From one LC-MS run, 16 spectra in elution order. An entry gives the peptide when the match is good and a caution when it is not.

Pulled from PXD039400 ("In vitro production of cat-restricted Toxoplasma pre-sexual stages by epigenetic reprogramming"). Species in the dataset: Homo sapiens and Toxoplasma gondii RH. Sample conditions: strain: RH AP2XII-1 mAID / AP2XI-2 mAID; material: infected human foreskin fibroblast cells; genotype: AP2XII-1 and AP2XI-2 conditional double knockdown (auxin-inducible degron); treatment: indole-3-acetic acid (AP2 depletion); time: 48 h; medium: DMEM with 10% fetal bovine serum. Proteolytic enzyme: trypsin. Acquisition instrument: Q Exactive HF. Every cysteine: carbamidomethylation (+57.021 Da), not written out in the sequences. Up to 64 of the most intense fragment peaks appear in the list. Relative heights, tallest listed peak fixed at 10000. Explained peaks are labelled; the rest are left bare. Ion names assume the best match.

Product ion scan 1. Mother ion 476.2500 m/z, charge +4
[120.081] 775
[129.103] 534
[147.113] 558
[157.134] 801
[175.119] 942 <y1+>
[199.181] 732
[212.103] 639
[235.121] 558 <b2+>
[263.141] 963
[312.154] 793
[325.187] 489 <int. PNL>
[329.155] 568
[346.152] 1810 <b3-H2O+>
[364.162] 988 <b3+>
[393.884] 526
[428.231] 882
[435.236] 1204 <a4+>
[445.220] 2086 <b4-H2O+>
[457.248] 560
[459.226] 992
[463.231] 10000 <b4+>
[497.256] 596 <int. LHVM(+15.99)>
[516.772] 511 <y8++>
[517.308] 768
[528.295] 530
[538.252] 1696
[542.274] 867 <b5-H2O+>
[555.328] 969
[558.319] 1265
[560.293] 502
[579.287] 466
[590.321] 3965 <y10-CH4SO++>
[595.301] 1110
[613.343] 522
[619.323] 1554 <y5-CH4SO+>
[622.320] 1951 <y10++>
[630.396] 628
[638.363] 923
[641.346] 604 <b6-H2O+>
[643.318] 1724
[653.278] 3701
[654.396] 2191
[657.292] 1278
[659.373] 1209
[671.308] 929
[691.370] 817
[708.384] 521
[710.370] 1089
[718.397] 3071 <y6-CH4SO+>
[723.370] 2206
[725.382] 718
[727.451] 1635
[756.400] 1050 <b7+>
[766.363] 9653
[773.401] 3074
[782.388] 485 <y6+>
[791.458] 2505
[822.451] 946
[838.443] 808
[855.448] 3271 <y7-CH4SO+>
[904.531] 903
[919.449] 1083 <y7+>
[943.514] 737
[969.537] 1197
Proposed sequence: HPEVPVPNLHVM(+15.99)M(+15.99)TLR
Certainty: confident

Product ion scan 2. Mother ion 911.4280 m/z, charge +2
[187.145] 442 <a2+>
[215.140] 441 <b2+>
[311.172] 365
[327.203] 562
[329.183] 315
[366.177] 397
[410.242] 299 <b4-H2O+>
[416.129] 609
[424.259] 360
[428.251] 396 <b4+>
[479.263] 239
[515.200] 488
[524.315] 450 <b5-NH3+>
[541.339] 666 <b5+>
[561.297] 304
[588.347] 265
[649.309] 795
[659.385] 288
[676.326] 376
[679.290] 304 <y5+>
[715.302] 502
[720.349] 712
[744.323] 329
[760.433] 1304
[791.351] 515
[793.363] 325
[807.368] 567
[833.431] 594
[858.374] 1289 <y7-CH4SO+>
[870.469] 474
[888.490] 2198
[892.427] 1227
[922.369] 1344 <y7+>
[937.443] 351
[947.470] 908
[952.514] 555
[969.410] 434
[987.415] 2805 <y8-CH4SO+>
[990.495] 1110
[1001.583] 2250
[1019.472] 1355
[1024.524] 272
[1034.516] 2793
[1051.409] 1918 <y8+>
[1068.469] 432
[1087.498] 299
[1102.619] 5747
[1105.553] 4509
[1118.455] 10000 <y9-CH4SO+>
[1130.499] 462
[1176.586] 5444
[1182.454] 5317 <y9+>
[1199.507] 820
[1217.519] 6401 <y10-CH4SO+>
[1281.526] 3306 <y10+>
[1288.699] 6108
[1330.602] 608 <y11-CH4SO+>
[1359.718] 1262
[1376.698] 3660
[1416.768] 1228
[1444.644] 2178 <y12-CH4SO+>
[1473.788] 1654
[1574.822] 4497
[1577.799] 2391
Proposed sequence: TLVNLVMENEENNM(+15.99)R
Certainty: probable

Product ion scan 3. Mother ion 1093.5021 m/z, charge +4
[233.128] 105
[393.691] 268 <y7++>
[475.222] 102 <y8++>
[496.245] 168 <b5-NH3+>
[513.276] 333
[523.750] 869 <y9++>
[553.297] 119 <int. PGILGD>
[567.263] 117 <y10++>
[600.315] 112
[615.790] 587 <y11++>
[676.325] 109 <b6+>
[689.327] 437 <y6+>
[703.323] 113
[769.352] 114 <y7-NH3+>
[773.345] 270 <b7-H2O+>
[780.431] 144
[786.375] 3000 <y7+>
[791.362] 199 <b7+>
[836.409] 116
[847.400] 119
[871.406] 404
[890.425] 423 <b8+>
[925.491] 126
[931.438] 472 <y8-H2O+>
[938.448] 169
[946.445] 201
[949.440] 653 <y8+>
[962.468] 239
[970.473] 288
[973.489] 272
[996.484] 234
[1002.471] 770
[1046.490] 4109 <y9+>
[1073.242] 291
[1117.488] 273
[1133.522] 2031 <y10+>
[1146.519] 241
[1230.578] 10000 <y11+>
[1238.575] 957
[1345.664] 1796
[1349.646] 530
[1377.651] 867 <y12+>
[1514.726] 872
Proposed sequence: QIAAEYDVTDGPNDQGEM(+15.99)YTRPGILGDAFPSPYPNEEAAR
Certainty: probable

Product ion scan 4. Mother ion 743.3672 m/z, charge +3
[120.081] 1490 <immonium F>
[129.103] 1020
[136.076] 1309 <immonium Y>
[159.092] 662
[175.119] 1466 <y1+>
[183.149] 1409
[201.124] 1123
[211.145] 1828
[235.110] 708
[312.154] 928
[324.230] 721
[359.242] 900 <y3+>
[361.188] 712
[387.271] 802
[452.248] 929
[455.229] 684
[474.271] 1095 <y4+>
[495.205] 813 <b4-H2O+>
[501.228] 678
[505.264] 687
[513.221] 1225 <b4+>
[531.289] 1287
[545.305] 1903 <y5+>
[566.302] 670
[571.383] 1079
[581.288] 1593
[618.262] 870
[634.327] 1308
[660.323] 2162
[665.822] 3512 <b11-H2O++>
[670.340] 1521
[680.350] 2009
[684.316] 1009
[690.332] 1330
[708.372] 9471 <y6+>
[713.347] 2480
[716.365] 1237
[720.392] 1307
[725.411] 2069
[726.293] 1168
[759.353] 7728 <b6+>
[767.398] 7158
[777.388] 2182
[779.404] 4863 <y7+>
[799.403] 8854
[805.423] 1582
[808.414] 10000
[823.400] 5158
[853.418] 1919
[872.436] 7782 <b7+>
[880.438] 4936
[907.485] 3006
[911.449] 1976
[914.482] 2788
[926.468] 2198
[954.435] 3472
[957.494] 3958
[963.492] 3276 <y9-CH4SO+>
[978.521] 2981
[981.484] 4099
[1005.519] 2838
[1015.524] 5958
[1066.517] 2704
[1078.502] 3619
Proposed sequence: EM(+15.99)HVFVILTDM(+15.99)TAYADALR
Certainty: confident

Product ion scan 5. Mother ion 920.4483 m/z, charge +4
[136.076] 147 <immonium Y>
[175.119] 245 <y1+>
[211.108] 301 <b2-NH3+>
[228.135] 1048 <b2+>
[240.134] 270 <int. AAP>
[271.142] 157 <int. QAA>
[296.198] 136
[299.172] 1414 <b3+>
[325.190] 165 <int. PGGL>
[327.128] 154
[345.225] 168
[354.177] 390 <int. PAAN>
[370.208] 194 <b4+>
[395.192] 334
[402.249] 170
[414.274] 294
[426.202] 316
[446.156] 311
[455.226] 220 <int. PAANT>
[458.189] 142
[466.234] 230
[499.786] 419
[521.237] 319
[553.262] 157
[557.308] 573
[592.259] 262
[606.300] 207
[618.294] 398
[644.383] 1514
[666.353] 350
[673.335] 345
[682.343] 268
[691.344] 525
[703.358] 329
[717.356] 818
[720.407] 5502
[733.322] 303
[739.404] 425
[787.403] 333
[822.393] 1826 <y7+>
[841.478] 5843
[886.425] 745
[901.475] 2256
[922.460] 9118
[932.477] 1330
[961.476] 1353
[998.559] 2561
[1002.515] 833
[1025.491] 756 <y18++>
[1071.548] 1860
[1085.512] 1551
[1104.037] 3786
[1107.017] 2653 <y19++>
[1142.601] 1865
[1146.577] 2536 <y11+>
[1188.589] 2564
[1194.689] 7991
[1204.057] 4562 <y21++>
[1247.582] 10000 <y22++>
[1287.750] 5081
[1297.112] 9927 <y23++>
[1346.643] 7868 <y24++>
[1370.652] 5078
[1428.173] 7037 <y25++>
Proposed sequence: VQAAPAANTYVVSGHYEERPNMFPGGLPGMFSQR
Certainty: probable

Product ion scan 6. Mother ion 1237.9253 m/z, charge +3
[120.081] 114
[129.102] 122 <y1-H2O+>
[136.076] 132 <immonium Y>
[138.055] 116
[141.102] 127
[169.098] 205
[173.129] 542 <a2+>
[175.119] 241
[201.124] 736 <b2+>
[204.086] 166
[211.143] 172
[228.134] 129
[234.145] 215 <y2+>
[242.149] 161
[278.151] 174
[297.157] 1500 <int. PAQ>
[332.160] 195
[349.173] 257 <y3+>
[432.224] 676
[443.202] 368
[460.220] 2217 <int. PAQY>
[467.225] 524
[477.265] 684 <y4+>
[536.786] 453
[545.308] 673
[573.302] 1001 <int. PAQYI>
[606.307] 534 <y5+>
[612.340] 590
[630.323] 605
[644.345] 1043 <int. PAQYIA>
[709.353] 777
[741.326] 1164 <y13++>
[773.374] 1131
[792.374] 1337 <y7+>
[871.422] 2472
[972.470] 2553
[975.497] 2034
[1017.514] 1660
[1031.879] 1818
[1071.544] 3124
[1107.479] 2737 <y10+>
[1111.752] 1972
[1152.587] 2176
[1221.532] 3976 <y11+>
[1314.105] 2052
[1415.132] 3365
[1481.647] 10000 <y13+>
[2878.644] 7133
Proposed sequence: SLIPAQYIAEAQVIQM(+15.99)LQGCPYNGEEGEEKDSK
Certainty: probable

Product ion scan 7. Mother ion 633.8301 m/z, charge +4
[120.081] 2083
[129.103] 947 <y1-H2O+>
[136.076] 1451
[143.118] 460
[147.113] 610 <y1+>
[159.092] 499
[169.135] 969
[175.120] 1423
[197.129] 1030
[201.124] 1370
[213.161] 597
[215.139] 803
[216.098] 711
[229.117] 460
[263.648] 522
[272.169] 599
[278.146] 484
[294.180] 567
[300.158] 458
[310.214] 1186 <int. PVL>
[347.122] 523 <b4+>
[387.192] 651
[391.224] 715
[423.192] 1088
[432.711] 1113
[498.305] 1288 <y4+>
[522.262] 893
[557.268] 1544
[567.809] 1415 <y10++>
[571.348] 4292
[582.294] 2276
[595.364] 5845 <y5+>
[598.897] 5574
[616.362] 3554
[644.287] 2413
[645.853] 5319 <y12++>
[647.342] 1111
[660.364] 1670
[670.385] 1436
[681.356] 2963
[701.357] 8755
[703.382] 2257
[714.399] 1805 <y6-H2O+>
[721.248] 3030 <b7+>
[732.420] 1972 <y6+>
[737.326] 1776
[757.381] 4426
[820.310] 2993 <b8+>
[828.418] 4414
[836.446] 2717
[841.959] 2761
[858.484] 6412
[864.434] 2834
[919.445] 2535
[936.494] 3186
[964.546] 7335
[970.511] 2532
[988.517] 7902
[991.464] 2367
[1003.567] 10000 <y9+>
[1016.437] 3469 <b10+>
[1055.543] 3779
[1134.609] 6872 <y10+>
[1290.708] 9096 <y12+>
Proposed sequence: SSGDMENVPVLLGVMGTLHPHTLK
Certainty: probable

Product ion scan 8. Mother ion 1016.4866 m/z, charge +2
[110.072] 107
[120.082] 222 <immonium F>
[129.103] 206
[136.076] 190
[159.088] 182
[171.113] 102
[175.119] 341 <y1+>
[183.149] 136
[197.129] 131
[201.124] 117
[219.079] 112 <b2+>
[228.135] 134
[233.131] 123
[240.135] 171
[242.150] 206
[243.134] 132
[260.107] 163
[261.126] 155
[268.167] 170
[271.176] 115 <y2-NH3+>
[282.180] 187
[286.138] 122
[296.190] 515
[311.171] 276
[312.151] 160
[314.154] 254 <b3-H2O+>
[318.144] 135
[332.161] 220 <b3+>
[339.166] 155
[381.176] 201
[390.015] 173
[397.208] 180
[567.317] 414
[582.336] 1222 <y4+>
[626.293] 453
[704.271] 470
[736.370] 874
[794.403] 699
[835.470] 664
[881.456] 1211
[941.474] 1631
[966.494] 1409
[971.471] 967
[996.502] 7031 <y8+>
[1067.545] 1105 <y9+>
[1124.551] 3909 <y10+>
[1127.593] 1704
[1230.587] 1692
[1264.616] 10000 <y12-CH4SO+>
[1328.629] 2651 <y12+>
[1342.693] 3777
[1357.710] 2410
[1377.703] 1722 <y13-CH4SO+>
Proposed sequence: MSIVCIGM(+15.99)GAPMADFFIR
Certainty: probable

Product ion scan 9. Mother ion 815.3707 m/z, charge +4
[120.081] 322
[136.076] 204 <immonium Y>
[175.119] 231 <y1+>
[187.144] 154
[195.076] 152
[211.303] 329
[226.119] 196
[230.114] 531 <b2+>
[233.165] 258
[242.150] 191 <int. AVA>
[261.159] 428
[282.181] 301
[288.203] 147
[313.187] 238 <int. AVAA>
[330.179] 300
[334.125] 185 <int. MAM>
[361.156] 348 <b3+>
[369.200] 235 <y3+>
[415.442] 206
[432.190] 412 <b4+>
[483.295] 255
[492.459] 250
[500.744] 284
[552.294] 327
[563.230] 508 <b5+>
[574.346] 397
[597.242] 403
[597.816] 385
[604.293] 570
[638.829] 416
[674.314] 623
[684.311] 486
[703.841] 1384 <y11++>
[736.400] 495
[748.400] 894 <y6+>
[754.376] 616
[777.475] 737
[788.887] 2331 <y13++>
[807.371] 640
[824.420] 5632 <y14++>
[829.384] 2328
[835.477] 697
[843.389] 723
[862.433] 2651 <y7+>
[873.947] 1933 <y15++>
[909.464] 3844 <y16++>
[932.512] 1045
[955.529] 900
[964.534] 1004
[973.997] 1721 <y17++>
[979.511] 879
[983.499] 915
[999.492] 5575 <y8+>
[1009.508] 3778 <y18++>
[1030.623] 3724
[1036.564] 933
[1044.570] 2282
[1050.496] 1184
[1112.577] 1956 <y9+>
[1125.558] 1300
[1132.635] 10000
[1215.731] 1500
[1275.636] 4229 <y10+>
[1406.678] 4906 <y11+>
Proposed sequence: TQMAMMEMGTEAEAVAAVMYLHNHELHGR
Certainty: confident

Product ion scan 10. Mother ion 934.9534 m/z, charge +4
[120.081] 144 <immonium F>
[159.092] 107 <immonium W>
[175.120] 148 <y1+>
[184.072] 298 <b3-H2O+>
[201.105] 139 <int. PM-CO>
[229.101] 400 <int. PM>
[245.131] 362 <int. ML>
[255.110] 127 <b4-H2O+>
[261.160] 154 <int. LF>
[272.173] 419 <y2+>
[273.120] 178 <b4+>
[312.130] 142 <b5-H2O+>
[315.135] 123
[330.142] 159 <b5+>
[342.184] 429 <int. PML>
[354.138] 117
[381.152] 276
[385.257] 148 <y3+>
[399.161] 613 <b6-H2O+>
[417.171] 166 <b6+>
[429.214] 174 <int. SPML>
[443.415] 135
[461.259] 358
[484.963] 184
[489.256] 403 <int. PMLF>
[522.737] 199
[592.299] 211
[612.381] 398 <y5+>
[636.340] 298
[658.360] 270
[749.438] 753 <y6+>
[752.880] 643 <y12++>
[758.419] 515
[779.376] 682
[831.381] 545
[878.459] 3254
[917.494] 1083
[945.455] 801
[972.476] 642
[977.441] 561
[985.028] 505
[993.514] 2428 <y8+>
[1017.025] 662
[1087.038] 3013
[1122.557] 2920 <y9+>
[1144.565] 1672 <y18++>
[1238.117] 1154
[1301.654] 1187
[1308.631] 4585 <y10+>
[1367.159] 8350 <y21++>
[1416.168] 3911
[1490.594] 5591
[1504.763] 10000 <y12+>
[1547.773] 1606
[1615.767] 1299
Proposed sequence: GSGAGSPMLFVMQWDRPTWQPVWEDEHQVIPR
Certainty: confident

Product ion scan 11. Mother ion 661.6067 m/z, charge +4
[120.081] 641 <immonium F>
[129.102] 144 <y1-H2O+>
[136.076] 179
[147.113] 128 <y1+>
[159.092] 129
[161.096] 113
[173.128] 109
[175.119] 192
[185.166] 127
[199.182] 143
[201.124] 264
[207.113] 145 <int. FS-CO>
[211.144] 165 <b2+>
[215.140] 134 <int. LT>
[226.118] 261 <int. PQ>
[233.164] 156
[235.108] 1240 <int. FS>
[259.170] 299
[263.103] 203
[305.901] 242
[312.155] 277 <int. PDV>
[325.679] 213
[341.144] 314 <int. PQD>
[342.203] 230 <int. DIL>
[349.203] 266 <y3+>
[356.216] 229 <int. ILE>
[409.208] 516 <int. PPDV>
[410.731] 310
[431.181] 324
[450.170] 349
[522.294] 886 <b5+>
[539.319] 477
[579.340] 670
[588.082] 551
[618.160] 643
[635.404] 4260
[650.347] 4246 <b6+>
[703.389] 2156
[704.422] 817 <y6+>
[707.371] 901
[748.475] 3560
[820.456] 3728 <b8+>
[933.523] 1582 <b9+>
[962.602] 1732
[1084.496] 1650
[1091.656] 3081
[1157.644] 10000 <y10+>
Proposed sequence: LPPDVQVALFSATM(+15.99)PQDILELTTK
Certainty: probable

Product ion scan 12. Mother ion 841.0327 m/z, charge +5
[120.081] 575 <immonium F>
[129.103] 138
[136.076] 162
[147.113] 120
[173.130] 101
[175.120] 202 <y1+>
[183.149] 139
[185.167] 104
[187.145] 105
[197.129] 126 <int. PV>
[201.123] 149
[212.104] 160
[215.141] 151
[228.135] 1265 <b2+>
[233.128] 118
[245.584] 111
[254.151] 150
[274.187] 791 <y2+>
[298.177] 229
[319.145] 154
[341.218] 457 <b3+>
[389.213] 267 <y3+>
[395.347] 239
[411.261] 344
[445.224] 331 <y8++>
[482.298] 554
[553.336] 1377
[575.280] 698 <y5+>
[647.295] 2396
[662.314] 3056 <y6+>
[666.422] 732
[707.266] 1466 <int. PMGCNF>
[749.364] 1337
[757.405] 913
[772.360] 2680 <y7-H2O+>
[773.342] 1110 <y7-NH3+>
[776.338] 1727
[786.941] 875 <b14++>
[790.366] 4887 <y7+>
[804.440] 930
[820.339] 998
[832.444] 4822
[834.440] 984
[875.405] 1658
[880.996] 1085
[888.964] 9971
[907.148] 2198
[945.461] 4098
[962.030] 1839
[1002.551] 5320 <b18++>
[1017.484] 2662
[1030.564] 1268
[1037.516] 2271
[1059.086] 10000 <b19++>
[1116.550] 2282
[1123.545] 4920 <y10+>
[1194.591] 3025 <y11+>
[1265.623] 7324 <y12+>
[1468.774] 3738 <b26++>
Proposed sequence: VQLPVIGEKDKHDILNFGIPMGCNFIAASFVQSADDVR
Certainty: probable

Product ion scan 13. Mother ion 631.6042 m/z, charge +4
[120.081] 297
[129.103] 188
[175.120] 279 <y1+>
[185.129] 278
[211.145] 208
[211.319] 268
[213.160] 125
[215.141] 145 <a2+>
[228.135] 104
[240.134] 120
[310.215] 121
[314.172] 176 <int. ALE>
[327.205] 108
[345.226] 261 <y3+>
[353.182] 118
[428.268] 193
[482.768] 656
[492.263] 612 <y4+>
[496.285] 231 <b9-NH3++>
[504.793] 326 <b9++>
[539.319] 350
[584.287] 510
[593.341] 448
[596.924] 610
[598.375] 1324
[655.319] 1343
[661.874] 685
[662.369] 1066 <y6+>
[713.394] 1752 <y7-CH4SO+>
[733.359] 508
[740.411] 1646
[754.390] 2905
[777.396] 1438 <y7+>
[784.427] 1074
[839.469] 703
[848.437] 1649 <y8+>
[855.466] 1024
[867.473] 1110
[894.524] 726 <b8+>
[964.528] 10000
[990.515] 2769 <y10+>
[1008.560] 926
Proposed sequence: IEKPIALENIAEIVAAADGIM(+15.99)VAR
Certainty: probable

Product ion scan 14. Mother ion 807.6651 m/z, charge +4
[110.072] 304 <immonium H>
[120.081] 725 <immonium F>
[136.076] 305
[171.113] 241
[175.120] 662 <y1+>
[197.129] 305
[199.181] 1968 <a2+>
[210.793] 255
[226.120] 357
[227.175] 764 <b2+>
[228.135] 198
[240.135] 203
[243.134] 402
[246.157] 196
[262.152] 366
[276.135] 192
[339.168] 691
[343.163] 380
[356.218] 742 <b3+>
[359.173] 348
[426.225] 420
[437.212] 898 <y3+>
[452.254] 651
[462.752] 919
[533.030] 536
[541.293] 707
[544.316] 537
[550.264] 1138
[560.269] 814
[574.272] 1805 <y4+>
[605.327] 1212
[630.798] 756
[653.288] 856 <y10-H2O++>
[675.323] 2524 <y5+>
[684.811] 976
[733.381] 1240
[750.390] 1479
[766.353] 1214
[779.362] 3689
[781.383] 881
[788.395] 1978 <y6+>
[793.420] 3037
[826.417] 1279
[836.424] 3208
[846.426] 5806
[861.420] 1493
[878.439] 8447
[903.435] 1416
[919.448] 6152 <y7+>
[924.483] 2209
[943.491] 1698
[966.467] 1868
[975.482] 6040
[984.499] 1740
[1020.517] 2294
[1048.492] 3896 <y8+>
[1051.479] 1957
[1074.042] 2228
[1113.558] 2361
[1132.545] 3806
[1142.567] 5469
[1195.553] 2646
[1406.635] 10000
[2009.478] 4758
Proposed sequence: LLEVNLLHSPQVAETIFQM(+15.99)EMLTHFDR
Certainty: probable

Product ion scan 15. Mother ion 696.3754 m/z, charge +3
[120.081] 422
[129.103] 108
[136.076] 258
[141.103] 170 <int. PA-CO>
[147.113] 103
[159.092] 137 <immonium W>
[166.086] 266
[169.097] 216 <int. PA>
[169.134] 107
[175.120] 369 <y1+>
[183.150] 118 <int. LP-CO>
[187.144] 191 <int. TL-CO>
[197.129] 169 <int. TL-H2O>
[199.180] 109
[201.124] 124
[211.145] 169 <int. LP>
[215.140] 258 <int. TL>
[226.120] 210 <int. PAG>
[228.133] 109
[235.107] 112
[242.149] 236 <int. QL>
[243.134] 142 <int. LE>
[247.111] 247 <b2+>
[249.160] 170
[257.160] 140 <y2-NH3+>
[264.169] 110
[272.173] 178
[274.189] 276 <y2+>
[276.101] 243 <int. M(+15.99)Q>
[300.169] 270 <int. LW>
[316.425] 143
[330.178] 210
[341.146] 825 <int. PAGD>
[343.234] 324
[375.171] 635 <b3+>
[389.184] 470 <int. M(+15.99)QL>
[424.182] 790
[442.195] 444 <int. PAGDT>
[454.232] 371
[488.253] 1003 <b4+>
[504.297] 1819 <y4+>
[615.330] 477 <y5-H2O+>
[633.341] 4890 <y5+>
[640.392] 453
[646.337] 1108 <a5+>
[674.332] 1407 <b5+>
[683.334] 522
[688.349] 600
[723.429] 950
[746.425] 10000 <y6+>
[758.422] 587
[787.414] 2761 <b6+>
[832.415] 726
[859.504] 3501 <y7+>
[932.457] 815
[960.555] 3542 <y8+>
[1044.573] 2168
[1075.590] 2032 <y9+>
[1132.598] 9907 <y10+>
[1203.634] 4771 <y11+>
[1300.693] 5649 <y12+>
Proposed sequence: VM(+15.99)QLWLPAGDTLLEMVVR
Certainty: confident

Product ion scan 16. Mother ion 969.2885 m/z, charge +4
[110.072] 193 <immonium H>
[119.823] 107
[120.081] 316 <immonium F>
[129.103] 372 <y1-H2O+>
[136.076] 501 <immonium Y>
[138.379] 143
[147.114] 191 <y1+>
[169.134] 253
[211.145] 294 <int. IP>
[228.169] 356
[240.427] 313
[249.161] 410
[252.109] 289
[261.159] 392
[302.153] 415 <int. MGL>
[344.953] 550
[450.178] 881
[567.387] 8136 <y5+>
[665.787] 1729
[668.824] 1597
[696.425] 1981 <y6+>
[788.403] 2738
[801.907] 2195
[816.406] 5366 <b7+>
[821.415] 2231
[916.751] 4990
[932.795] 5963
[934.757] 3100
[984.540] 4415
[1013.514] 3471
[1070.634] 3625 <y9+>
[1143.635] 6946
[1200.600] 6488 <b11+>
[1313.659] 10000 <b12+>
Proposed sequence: LRDGTCIPVMGLYILDVVDKPTPLHQFVEPPLLK
Certainty: possible